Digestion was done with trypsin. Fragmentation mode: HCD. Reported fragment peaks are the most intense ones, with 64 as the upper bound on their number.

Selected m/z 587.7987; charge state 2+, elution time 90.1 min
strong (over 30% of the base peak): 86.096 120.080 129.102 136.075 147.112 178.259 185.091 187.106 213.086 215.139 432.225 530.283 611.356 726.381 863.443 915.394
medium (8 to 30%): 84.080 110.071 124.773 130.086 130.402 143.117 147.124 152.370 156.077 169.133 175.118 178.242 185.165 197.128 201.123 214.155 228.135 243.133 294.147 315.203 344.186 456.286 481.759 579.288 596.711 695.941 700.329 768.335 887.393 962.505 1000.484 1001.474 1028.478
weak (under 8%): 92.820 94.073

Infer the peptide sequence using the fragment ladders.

The neutral mass calculated from the precursor m/z 587.7987 and charge 2+ is 1173.583 Da.

In the y series, reading runs from the C-terminus and begins at water plus a proton (19.018):
y1 147.112: +128.094 = K
y? 611.356: +464.244 = a gap that this step does not resolve
y? 726.381: +115.025 = D
y? 863.443: +137.062 = H
y? 962.505: +99.062 = V
From the final y ion to the whole peptide (MH+): 212.09 = a gap that fits D + P (order open)

b ions: N-terminus first, starting mass one proton (1.007):
b2 213.086: +212.079 = a gap that fits D + P (order open)
b? 768.335: +555.249 = a gap that this step does not resolve
b? 915.394: +147.059 = F
b? 1028.478: +113.084 = L/I
Subtracting water and the last b ion from MH+: 128.10 = K

Joining the ladders at b 768.335 and y 611.356: 204.09 = a gap that fits F + G (order open)

Reading, N- to C-terminus: {212.079}VHD{204.09}FLK (unresolved stretches are given as masses). Read L as L or I.

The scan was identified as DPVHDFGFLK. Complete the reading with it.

DP accounts for the 212.079 gap (calc. 212.080).
FG accounts for the 204.09 gap (calc. 204.090).
The whole peptide comes to 1173.582 Da, against 1173.583 measured.

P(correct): 99%
Ion assignments:
mz,ion
84.080,imm. K-NH3
86.096,imm. L/I
110.071,imm. H
120.080,imm. F
129.102,y_1-H2O
130.086,y_1-NH3
147.112,y_1
169.133,int. PV-CO
185.091,a_2
197.128,int. PV
213.086,b_2
294.147,b_3-H2O
432.225,y_7++
481.759,y_8++
530.283,y_9++
579.288,parent-NH3++
611.356,y_5
726.381,y_6
768.335,b_7
863.443,y_7
915.394,b_8
962.505,y_8
1000.484,a_9
1028.478,b_9